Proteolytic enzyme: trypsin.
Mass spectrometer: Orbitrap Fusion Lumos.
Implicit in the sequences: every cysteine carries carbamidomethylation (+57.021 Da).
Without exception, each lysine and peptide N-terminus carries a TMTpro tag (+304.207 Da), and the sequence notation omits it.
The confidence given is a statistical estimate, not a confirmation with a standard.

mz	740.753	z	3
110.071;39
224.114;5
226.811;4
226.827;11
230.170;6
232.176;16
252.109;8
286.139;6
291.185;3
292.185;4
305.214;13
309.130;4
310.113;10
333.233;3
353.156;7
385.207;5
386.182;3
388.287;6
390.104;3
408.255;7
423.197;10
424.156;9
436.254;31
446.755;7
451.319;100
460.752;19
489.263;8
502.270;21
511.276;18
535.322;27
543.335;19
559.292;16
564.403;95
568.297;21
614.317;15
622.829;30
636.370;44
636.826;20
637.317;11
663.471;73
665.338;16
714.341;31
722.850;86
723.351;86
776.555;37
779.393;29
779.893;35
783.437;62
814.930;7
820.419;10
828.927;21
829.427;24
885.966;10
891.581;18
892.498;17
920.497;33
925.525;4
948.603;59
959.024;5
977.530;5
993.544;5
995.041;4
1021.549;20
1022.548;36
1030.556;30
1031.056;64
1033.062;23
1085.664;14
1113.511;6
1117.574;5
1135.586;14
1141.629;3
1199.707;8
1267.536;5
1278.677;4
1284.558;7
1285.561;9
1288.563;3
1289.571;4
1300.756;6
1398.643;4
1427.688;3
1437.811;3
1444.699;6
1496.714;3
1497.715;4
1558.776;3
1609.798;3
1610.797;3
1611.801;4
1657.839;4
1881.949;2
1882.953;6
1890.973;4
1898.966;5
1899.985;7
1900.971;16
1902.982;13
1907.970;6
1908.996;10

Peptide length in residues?
The peptide has 14 residues.

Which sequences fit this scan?
MVTFHTNHGDIVIK [0.99]

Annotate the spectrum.
  451.32 y1+
  564.40 y2+
  723.35 b10++ isotope
  722.85 b10++
  663.47 y3+
  783.44 b4+
  948.60 y6+
  636.37 b3+
  110.07 imm H
  776.56 y4+
  779.89 b11++ isotope
  920.50 b5+
  714.34 b10-NH3++
  436.25 b1+
  779.39 b11++
  535.32 b2+
  829.43 b12++ isotope
  568.30 b7++
  828.93 b12++
  502.27 b6-H2O++
  636.83 b8++
  1021.55 b6+
  460.75 b5++
  543.34 y7++
  511.28 b6++
  891.58 y5+
  892.50 a5+
  559.29 b7-H2O++
  665.34 b9++
  1135.59 b7+
  1085.66 y7+
  305.21 intact tag
  820.42 b12-NH3++
  310.11 int(HGD)
  423.20 int(HGDI)
  424.16 int(NHGD)
  252.11 int(NH)
  1199.71 y8+
  353.16 int(HTN)
  408.26 a1+
  1444.70 b10+
  1300.76 y9+
  286.14 int(GDI)
  993.54 a6+
  1117.57 b7-H2O+
  385.21 int(GDIV)
  224.11 int(NH-CO)
  309.13 int(NHG)
  386.18 int(TFH)
  1437.81 y10+

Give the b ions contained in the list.
b1, b2, b3, b4, b5, b6, b7, b8, b9, b10, b11 and b12.